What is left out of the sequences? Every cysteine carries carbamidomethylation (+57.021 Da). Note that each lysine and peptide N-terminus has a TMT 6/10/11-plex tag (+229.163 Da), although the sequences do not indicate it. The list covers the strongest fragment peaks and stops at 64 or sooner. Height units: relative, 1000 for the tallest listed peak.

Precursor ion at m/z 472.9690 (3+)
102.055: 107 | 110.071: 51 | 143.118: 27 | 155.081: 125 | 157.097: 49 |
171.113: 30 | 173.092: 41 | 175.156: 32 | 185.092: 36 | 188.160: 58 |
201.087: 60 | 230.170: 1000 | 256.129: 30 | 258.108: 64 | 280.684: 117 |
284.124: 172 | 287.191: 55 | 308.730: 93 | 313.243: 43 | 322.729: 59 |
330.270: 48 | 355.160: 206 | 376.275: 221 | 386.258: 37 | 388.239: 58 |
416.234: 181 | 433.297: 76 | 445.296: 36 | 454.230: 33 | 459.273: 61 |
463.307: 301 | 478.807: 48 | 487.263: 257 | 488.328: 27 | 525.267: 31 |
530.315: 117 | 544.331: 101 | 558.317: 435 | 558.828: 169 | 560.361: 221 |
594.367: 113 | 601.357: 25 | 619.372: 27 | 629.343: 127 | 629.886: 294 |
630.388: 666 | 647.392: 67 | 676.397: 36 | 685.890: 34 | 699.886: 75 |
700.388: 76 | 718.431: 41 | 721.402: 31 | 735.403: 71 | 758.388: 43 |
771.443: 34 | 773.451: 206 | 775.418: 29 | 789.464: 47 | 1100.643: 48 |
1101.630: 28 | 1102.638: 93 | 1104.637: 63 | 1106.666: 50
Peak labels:
376.28	y1
433.30	y2
619.37	y3
676.40	y4
773.45	y5
287.19	b1
322.73	b2(2+)
230.17	tag ion
Putative peptide: GKPGWGK (probable, 90%)
Modifications: only the fixed ones
Molecular formula: C58[13C]12H112N13[15N]3O14
Mass error: -0.4 ppm
Explained intensity: 23%
Neutral mass: 1415.885 Da

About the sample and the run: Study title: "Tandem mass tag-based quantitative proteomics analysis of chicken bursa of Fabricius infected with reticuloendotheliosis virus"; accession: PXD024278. Organism(s): Gallus gallus. Experimental condition: strain: specific-pathogen-free chicken; material: bursa of Fabricius; fraction: 8. Proteins were digested with trypsin. Spectra were acquired by HCD fragmentation; the instrument was Q Exactive Plus.